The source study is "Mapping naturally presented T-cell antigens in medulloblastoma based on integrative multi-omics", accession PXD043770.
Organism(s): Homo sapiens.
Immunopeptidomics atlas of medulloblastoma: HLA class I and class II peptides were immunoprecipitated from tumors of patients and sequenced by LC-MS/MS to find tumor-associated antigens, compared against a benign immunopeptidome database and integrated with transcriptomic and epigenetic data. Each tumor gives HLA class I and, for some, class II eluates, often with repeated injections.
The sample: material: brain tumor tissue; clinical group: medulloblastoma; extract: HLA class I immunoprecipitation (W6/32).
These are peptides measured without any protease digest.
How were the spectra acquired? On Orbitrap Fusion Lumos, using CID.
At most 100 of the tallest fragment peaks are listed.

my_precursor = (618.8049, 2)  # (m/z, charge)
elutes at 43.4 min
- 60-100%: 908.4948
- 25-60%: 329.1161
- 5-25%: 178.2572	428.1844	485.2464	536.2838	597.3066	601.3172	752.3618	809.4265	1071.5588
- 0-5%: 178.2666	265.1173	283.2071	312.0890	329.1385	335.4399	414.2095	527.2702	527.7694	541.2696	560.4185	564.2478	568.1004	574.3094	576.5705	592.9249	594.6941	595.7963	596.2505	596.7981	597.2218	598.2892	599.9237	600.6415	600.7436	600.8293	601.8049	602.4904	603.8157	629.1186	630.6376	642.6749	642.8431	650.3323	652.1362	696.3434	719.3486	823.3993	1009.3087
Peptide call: REQAPNLVYM[Oxidation]
Posterior probability: 0.99
Other contenders: none in contention
PTMs: oxidation on M10
Formula: C53H85N15O17S
Calculated monoisotopic mass: 1235.5969 Da
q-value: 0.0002
Protein match: von Willebrand factor (VWF, P04275)
Organism: Homo sapiens
Neutral mass: 1235.595 Da
Order taken from the database: R1-Q3, P5-N6
Assigned peaks: y2-CH4SO 265.1173, y2 329.1161, b3 414.2095, y3 428.1844, b4 485.2464, b9-NH3²⁺ 527.7694, b9²⁺ 536.2838, y4 541.2696, b6 696.3434, y6 752.3618, b7 809.4265, y7 823.3993, b8 908.4948, b9 1071.5588